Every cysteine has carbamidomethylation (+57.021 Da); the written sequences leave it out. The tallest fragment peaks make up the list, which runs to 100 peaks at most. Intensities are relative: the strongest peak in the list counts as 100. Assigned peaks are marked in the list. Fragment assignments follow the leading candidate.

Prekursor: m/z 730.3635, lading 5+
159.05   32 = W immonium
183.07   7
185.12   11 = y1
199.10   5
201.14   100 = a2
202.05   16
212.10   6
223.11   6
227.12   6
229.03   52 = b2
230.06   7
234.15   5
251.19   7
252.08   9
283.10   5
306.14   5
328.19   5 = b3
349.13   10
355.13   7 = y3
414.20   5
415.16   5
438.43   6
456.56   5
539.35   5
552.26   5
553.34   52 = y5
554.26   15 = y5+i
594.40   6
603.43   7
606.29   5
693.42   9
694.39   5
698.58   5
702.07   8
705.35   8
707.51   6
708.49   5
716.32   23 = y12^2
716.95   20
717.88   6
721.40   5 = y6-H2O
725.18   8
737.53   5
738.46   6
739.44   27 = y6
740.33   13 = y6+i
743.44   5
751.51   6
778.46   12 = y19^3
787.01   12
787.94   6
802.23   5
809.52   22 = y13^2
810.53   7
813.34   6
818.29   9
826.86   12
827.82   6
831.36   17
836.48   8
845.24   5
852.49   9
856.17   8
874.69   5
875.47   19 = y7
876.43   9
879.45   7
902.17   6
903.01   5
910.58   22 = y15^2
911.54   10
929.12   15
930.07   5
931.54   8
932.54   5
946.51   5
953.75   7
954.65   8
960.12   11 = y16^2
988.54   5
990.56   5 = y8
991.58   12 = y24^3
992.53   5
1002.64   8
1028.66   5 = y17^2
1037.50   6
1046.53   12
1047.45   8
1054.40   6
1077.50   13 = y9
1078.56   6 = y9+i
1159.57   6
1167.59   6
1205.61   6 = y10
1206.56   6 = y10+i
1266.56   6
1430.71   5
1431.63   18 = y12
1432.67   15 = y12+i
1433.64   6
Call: DLVPNHLSYYLYNHVAMWPEQSDK(+8.01)WPTAVR(+10.01)
Probability: 99%
Runners-up: none in contention
Modifications: a heavy SILAC label on K24 and a heavy SILAC label on R30
Formula: C156[13C]12H241N37[15N]6O46S
Calculated monoisotopic mass: 3646.7786 Da
Precursor mass error: +0.7 ppm
Matched intensity: 49%
Protein match: Leucine--tRNA ligase, cytoplasmic (LARS1, Q9P2J5)
Protein positions: 676-705
Measured neutral mass: 3646.781 Da

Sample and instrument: This sample is of Homo sapiens origin. The data come from Orbitrap Fusion. Fragment tolerance: 0.5 m/z.